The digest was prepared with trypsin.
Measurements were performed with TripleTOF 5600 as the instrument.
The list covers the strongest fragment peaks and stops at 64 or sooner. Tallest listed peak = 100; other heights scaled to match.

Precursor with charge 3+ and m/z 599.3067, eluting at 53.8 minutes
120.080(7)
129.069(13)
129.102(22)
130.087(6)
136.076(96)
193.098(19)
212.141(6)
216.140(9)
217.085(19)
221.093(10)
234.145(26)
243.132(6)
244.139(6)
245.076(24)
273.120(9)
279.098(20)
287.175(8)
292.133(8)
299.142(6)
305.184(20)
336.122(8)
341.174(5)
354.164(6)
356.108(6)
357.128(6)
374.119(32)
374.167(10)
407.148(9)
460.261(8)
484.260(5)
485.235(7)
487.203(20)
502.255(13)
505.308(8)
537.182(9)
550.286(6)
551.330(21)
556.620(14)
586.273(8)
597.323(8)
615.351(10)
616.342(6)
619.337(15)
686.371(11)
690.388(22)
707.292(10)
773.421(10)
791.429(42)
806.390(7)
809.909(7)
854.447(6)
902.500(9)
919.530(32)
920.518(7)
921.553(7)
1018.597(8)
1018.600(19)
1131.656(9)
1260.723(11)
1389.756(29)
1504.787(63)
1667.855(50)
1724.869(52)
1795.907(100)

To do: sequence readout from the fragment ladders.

Charge 3+ and m/z 599.3067 put the neutral mass of the precursor at 1794.898 Da.

y series, C-terminal end first, starting from the mass of water plus a proton (19.018):
y2 234.145: +215.127 = a mass that would fit K + S
y3 305.184: +71.039 = A
y5 505.308: +200.124 = a mass that would fit L/I + S, or T + V
y6 619.337: +114.029 = N
y7 690.388: +71.051 = A
y8 791.429: +101.041 = T
y9 919.530: +128.101 = K
y10 1018.597: +99.067 = V
y12 1260.723: +242.126 = a mass that would fit E + L/I, or K + N
y13 1389.756: +129.033 = E
y14 1504.787: +115.031 = D
y15 1667.855: +163.068 = Y
y16 1724.869: +57.014 = G
Intact peptide (MH+) less the final y ion: 71.04 = A

b ions read from the N-terminal end; the starting point is a proton (1.007):
b(n) 292.133: +291.126 = a mass that would fit Q + Y
b(n) 407.148: +115.015 = D

That gives AGYDE<242.126>VKTAN<200.124>A<215.127>; these steps do not settle the rest.

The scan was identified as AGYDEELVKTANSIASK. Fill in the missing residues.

Gap 242.126 -> EL (242.127)
Gap 200.124 -> SI (200.116)
Gap 215.127 -> SK (215.127)
Peptide mass: 1794.900 Da (calculated).

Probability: 99%
Fragment assignments:
| m/z | ion |
|---|---|
| 129.102 | y1-H2O |
| 130.087 | y1-NH3 |
| 136.076 | immonium Y |
| 193.098 | int(GY-CO) |
| 217.085 | int(DE-CO) |
| 221.093 | int(GY) |
| 234.145 | y2 |
| 245.076 | int(DE) |
| 273.120 | int(ANS) |
| 279.098 | int(YD) |
| 287.175 | y3-H2O |
| 292.133 | b3 |
| 305.184 | y3 |
| 336.122 | int(GYD) |
| 356.108 | int(DEE-H2O) |
| 374.119 | int(DEE) |
| 374.167 | int(TANS) |
| 407.148 | b4 |
| 460.261 | y9²⁺ |
| 487.203 | int(DEEL) |
| 505.308 | y5 |
| 537.182 | int(YDEE) |
| 556.620 | y15³⁺ |
| 619.337 | y6 |
| 686.371 | y13-H2O²⁺ |
| 690.388 | y7 |
| 773.421 | y8-H2O |
| 791.429 | y8 |
| 902.500 | y9-NH3 |
| 919.530 | y9 |
| 1018.597 | y10 |
| 1131.656 | y11 |
| 1260.723 | y12 |
| 1389.756 | y13 |
| 1504.787 | y14 |
| 1667.855 | y15 |
| 1724.869 | y16 |
| 1795.907 | precursor |